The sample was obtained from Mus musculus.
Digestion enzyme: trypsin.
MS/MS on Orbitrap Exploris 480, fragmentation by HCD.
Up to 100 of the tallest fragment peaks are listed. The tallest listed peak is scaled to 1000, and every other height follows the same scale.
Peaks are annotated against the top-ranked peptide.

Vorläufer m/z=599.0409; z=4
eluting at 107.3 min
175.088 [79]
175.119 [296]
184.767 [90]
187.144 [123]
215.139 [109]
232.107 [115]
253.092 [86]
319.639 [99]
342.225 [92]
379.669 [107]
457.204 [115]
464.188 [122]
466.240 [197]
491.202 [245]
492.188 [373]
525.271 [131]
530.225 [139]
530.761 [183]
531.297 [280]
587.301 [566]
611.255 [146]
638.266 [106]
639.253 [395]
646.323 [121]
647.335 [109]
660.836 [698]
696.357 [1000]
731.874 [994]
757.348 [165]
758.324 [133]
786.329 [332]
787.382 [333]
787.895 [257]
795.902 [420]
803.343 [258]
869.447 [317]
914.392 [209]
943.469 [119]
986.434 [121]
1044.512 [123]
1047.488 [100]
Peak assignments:
m/z 175.119: y1 +R
m/z 531.297: y4 +AWV
m/z 646.323: y5 +D
m/z 466.240: y7 2+ +ER
m/z 530.761: y8 2+ +E
m/z 587.301: y9 2+ +L
m/z 660.836: y10 2+ +F
m/z 696.357: y11 2+ +A
m/z 731.874: y12 2+ +A
m/z 795.902: y13 2+ +Q
m/z 869.447: y14 2+ +F
m/z 803.343: b6
m/z 787.382: y13-NH3 2+
m/z 491.202: b4-H2O
m/z 492.188: b4-NH3
m/z 638.266: b5-H2O
m/z 639.253: b5-NH3
m/z 319.639: b5-H2O 2+
m/z 786.329: b6-NH3
m/z 457.204: b7-H2O 2+
m/z 253.092: internal-DH
ID: QQDHFFQAAFLEERDAWVR, almost certain
Modified residues: none; Monoisotopic mass: 2392.1349 Da; Precursor error: -0.2 ppm; Intensity explained: 74%; Cleavages seen: 11 of 18; Taxon: Mus musculus; Stretches of unproven order: Q1-F5, E13-R14, A16-V18